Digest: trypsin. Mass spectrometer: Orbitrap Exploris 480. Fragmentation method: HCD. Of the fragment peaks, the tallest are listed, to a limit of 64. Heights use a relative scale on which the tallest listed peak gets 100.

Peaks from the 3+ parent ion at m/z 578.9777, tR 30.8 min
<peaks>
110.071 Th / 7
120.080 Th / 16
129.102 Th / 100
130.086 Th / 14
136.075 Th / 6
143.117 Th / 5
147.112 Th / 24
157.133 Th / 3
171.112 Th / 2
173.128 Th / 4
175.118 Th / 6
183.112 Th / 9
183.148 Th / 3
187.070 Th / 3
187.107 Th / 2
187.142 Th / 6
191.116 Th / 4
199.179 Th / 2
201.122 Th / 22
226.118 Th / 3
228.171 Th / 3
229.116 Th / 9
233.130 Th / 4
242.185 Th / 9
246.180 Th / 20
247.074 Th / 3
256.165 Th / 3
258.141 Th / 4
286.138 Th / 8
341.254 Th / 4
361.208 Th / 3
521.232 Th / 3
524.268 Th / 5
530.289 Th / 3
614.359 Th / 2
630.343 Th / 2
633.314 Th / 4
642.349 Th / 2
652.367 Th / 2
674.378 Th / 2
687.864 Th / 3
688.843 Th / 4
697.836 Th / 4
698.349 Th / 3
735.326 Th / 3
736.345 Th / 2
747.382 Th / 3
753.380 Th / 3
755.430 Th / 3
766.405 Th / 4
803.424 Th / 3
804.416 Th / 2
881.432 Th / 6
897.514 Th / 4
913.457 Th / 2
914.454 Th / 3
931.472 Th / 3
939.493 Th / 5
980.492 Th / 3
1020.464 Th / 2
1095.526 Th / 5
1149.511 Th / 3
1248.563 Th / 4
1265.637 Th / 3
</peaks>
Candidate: LKVEGLDVDNKYDVK
Posterior probability: 99%
Competing matches: none close
Molecular formula: C77H127N19O26
Precursor mass error: -5.0 ppm
Matched intensity: 58%
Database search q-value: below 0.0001
Order not fixed by the main ion series: L1-K2, G5-L6
Assigned peaks: y(1) at 147.112, y(2) at 246.180, y(3) at 361.208, y(4) at 524.268, y(5) at 652.367, y(6) at 766.405, y(7) at 881.432, y(8) at 980.492, y(9) at 1095.526, y(11) at 1265.637, y(11)(2+) at 633.314, y(12)(2+) at 697.836, y(13)(2+) at 747.382, b(2) at 242.185, b(3) at 341.254, b(7) at 755.430, b(12)(2+) at 687.864, y(1)-18 at 129.102, y(1)-17 at 130.086, y(2)-18 at 228.171, y(12)-18(2+) at 688.843, int(VEG) at 286.138, int(DNKY) at 521.232, imm. Y at 136.075